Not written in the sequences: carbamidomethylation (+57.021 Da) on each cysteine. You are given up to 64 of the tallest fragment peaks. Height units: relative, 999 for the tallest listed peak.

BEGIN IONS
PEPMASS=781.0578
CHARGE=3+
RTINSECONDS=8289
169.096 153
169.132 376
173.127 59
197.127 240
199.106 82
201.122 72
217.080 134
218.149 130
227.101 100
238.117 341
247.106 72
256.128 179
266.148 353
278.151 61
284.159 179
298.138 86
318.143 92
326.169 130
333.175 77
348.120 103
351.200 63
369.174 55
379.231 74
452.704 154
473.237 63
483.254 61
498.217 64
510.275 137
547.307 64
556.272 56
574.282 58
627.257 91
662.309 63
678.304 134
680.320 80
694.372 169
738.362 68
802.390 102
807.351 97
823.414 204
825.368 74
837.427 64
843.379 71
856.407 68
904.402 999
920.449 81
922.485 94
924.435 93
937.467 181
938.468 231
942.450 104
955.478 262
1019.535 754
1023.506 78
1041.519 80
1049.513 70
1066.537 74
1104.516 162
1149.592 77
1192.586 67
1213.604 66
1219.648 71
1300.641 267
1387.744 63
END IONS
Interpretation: YTALSGSYVVPVSIPEAAEEMK
ID confidence: 90%
Elemental formula: C105H165N23O35S
Monoisotopic mass: 2340.1559 Da
Cleavages seen: 9 of 21
Taxon: Sparus aurata
Measured neutral mass: 2340.152 Da
Order taken from the database: Y1-S7, P11-V12, S13-I14, A17-E20, M21-K22
Peak identities:
904.40  y8
266.15  PVS-H2O internal
1300.64  y12
284.16  PVS internal
1104.52  y10
452.70  y8 2+
678.30  y6
942.45  b9
807.35  y7
924.44  b9-H2O
318.14  b3-H2O
627.26  PEAAEE internal
298.14  PEA internal
1041.52  b10
680.32  b7
1023.51  b10-H2O
825.37  b8-H2O
247.11  b2-H2O
843.38  b8
498.22  PEAAE internal
662.31  b7-H2O
278.15  y2
369.17  PEAA internal
Another precursor seems to contribute: ASGPGLNTTGVPASLPVEFTIDAK/3 at m/z 781.42, with y2 218.15, y3 333.18, b6 483.25, y5 547.31, y6 694.37, y7 823.41, b10 856.41, y8 922.49, b11 955.48, y9 1019.54, y11 1219.65, y13 1387.74

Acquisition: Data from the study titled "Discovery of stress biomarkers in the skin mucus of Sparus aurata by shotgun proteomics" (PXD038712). The sample is from Sparus aurata. Skin mucus diluted, solubilised with DTT/EDTA buffer, cleaned up with a 2D clean-up kit, SP3 preparation, trypsin/LysC digestion; nanoLC C18 (50 cm) on Q Exactive, positive DDA top-10 HCD. The sample: material: skin mucus; treatment: repeated net-handling. Proteins were digested with trypsin. Tandem mass spectra were obtained on Q Exactive.